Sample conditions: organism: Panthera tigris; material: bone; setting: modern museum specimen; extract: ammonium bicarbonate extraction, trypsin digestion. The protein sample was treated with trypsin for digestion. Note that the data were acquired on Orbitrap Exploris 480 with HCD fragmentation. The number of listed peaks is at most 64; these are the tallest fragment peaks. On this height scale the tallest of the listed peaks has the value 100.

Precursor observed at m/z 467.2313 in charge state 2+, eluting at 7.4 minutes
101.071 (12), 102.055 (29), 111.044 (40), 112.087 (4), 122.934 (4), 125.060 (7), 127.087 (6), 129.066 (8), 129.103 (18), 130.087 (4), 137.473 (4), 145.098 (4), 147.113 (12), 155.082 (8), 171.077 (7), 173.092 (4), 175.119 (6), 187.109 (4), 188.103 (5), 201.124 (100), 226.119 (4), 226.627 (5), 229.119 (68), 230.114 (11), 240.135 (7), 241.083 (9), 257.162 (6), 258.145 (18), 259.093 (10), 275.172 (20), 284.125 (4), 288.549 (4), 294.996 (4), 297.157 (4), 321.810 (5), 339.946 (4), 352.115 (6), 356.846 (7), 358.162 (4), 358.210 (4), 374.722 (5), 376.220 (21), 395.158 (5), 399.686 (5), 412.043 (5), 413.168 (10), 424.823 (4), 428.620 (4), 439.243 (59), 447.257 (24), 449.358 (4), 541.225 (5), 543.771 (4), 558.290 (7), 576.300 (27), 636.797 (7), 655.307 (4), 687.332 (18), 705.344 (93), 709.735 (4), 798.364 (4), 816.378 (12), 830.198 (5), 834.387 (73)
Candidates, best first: {"VEEEATQK": 0.99}
Mods: none | Formula: C38H64N10O17 | Theoretical neutral mass: 932.4451 Da | Explained intensity: 68% | Bonds covered: 7 of 7 | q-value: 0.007 | Measured neutral mass: 932.448 Da
Explained peaks:
- a(2), 201.124
- y(6), 705.344
- y(7), 834.387
- b(2), 229.119
- Imm-E, 102.055
- y(5), 576.300
- y(4), 447.257
- y(3), 376.220
- y(2), 275.172
- y(1)-H2O, 129.103
- y(2)-NH3, 258.145
- y(6)-H2O, 687.332
- y(1), 147.113
- y(7)-H2O, 816.378
- Imm-Q, 101.071
- int TQ, 230.114
- int EE, 259.093
- int EE-H2O, 241.083
- int AT-H2O, 155.082
- y(5)-H2O, 558.290
- y(2)-H2O, 257.162
- y(1)-NH3, 130.087
- int AT-CO, 145.098
- y(3)-H2O, 358.210
- int AT, 173.092
- b(3), 358.162